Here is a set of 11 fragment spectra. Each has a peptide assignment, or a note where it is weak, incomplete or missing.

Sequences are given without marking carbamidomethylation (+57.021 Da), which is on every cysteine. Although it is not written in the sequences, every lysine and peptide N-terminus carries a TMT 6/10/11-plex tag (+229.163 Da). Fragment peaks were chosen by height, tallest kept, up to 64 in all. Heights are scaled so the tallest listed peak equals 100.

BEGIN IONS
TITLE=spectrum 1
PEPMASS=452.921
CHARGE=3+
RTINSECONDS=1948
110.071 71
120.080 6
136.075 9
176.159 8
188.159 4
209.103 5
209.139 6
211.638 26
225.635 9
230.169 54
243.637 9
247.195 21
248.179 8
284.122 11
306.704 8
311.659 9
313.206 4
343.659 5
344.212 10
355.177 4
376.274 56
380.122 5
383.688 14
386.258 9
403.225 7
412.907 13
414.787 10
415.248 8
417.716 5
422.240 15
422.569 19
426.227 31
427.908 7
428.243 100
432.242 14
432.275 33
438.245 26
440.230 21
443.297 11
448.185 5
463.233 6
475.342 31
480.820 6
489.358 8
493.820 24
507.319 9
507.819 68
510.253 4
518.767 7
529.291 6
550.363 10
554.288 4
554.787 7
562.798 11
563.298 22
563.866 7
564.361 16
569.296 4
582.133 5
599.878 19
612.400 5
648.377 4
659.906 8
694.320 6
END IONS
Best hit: no confident match
Neutral mass: 1355.741 Da

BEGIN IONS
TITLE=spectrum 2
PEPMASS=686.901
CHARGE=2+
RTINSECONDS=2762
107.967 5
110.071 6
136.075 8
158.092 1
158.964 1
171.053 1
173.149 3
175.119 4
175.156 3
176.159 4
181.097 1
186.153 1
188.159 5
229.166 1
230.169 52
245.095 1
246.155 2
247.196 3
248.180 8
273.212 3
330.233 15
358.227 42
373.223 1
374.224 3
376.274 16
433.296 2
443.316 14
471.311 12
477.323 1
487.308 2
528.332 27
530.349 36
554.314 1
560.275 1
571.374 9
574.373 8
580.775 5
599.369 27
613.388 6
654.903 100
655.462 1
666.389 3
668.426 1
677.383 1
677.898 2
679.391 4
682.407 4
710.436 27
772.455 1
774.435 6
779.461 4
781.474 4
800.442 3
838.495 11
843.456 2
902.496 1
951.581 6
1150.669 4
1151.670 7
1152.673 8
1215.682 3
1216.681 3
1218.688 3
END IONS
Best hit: GAIGAWPDK
How sure: toss-up
Runners-up: -
Neutral mass: 1371.787 Da
Annotation: cleaved tag (230.169); a2 (330.233); b2 (358.227); y1 (376.274); a3 (443.316); b3 (471.311); b4 (528.332); a5 (571.374); b5 (599.369); precursor-H2O^2 (677.898); y4 (774.435); y6 (902.496)

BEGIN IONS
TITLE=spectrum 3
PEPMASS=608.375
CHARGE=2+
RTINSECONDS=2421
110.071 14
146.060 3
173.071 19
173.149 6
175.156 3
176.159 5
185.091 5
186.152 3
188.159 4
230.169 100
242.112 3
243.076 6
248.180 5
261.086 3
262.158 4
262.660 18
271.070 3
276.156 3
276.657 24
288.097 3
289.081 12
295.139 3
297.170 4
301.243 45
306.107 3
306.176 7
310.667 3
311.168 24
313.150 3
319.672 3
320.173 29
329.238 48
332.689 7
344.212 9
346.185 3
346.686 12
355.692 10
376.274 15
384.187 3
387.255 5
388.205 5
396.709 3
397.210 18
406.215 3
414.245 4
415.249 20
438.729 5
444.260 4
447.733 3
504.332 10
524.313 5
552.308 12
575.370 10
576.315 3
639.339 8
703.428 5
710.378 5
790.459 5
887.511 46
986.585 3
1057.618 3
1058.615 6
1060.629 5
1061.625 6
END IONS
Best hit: VPSQAQK
How sure: very likely
Runners-up: -
Modified residues: only the fixed ones
Neutral mass: 1214.735 Da
Annotation: cleaved tag (230.169); PSQ-H2O internal (295.139); a1 (301.243); PSQ internal (313.150); b1 (329.238); y1 (376.274); PSQA internal (384.187); y6^2 (444.260); y2 (504.332); y3 (575.370); y4 (703.428); y5 (790.459); y6 (887.511)

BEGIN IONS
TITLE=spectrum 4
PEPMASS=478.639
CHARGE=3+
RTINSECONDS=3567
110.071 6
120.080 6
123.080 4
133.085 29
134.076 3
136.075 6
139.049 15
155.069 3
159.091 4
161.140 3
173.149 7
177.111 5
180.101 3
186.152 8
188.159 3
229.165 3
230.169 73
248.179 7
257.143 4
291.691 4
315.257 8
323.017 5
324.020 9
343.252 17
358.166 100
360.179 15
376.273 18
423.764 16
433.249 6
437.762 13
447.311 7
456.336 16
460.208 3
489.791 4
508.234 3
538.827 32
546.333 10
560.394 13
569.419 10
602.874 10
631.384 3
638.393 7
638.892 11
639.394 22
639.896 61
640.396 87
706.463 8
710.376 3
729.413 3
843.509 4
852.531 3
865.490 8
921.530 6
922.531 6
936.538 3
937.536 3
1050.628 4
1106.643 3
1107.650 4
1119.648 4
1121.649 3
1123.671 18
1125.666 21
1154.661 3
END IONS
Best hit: LLLDNFLK
How sure: long shot
Runners-up: -
Neutral mass: 1432.895 Da
Annotation: immonium F (120.080); cleaved tag (230.169); a1 (315.257); b1 (343.252); y1 (376.273); y5^2 (433.249); b2 (456.336); y6^2 (489.791); y7^2 (546.333); b3 (569.419); y5 (865.490)

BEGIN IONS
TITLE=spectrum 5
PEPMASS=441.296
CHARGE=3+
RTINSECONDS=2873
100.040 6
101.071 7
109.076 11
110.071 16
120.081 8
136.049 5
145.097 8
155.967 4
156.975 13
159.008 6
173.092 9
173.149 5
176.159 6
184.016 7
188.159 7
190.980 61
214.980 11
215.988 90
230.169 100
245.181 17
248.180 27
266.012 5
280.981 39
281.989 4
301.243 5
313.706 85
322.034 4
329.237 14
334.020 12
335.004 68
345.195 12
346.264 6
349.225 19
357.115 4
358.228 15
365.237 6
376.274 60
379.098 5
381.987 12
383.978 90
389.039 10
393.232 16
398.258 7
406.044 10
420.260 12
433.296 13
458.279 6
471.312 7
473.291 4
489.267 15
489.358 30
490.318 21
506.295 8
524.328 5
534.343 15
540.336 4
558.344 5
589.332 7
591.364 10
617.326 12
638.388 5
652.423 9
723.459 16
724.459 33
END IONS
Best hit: no reliable match
Neutral mass: 1320.866 Da

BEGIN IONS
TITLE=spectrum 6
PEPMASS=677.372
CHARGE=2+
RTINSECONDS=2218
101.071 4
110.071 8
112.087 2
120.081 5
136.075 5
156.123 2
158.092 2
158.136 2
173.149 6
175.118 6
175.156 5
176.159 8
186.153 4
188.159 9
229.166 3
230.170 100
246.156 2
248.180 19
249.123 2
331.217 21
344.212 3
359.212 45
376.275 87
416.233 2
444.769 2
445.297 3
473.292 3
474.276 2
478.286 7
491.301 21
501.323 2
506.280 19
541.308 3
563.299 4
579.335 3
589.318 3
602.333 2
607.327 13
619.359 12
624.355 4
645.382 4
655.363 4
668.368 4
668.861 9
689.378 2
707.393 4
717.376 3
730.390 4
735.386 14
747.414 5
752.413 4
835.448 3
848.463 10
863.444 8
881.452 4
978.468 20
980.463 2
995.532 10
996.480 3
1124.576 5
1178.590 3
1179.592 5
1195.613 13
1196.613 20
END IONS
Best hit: no reliable match
Neutral mass: 1352.729 Da

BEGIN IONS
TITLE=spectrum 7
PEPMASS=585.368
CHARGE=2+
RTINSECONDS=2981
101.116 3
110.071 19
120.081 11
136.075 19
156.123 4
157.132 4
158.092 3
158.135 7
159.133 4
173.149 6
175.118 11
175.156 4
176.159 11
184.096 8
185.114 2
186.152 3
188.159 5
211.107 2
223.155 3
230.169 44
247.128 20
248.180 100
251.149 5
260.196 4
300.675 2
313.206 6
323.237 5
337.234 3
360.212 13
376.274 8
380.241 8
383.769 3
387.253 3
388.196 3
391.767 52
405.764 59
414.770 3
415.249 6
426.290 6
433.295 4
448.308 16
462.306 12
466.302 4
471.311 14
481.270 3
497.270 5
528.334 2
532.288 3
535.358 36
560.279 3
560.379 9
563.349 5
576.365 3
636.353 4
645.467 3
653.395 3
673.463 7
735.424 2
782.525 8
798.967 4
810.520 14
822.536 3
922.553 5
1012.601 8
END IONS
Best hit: unassigned
Neutral mass: 1168.721 Da

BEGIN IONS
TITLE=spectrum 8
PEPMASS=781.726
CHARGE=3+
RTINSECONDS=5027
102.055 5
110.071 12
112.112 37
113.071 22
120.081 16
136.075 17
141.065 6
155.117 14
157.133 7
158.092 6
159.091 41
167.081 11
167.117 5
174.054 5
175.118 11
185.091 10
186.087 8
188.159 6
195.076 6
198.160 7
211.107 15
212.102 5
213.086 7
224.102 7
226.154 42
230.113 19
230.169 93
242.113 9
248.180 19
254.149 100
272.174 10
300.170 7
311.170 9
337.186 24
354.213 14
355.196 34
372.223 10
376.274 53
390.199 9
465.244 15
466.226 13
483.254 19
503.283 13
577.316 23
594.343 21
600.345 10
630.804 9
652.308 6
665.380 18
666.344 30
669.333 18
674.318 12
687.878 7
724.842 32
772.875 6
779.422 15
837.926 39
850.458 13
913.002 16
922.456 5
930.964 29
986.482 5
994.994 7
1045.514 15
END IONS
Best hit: none found
Neutral mass: 2342.156 Da

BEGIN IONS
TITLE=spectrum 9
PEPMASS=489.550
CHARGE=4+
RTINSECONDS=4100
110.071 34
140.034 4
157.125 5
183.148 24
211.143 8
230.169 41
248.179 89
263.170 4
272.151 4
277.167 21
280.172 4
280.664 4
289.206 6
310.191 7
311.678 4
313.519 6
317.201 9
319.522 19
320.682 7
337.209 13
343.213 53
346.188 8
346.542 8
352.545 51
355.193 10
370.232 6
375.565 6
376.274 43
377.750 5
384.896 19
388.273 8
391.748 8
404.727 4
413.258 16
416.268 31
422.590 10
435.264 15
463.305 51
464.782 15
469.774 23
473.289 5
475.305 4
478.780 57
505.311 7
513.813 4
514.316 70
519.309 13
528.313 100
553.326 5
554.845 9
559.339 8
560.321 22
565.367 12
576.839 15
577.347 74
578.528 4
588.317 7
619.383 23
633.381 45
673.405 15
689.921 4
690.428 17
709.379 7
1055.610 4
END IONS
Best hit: none found
Neutral mass: 1954.171 Da

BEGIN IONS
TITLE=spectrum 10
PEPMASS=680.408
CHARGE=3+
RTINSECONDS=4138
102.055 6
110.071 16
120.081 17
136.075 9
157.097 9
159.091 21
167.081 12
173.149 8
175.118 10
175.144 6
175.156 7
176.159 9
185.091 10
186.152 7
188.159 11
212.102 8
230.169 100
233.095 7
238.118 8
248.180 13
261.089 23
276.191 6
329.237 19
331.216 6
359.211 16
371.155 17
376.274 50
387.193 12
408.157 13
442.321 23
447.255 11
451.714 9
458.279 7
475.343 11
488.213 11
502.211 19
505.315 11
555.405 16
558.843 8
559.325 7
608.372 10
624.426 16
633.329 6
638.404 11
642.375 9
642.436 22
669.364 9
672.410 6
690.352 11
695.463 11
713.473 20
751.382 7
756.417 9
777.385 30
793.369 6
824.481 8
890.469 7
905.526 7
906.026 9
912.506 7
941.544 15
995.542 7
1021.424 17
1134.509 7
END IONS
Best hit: not identified
Neutral mass: 2038.202 Da

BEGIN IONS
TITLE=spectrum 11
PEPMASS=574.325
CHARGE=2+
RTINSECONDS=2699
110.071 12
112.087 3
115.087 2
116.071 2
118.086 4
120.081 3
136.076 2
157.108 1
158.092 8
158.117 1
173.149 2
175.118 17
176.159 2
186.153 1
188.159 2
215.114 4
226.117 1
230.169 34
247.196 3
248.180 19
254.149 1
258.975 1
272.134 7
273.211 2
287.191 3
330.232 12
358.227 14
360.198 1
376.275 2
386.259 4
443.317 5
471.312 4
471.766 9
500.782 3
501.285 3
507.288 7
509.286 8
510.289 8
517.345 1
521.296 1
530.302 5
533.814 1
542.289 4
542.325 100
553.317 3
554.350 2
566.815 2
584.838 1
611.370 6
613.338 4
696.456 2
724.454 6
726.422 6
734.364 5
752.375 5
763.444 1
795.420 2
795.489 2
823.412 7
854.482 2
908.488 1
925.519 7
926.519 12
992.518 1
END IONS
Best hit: QLM[Oxidation]GLAGGR
How sure: likely
Runners-up: -
Neutral mass: 1146.635 Da
Annotation: immonium R-NH3 (112.087); y1-H2O (157.108); y1-NH3 (158.092); y1 (175.118); y2-NH3 (215.114); cleaved tag (230.169); y3-NH3 (272.134); a1 (330.232); b1 (358.227); y4 (360.198); a2 (443.317); b2 (471.312); y6 (530.302); precursor-CH4SO^2 (542.325); b3-CH4SO (554.350); b4-CH4SO (611.370); y7-CH4SO (613.338); b5-CH4SO (724.454); y8-CH4SO (726.422); b6-CH4SO (795.489)

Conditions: The sample was prepared from Mus musculus. Recorded for this sample: material: CD4+ T cell blasts; extract: streptavidin affinity purification; mixed: p110δ-AviTag vs control pull-down, unstimulated vs TCR-stimulated. Peptides were generated by digestion with trypsin. The spectra come from Q Exactive Plus, and fragmentation was by HCD.